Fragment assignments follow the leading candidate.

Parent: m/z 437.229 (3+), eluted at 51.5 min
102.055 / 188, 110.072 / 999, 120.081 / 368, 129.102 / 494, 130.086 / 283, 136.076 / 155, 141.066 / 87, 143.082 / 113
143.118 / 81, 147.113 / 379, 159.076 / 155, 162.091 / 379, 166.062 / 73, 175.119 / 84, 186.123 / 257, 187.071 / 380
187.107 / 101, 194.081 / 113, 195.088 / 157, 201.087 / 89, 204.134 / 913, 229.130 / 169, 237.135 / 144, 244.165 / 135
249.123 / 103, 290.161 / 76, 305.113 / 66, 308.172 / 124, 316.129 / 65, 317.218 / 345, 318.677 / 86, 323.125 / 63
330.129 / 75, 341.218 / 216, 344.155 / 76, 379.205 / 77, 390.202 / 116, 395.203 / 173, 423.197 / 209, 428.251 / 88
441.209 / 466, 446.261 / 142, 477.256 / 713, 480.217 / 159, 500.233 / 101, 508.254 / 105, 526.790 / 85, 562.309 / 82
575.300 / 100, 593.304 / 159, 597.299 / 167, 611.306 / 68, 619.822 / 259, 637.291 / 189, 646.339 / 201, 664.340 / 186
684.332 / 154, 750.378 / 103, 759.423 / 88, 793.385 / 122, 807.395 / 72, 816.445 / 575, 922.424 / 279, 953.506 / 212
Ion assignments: 147.11 y1; 204.13 y2; 317.22 y3; 446.26 y4; 575.30 y5; 646.34 y6; 759.42 y7; 816.45 y8; 953.51 y9; 477.26 y9^2; 526.79 y10^2; 562.31 y11^2; 619.82 y12^2; 187.07 b2; 664.34 b7; 129.10 y1-H2O; 130.09 y1-NH3; 186.12 y2-H2O; 187.11 y2-NH3; 428.25 y4-H2O; 611.31 y12-NH3^2; 159.08 a2; 195.09 internal-HG; 201.09 internal-AE; 237.14 internal-VH; 308.17 internal-AVH; 330.13 internal-AEE; 423.20 internal-N(deam)AVH; 102.06 immonium E; 110.07 immonium H
Proposed sequence: AN(deam)AVHGLAEEIGK (confident)
Modified residues: deamidation on N2 | Formula: C56H92N16O20 | Calculated monoisotopic mass: 1308.6674 Da | Bond coverage: 12 of 12 | Protein match: Putative RNA-binding protein Alsin2 (Alsin2, Q9VVI1) | Location: 128-140 | Residues whose order the peaks leave open: none

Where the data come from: Sample organism: Drosophila melanogaster. Digestion enzyme: trypsin. The fragmentation method was HCD, and the measurements were made on Q Exactive.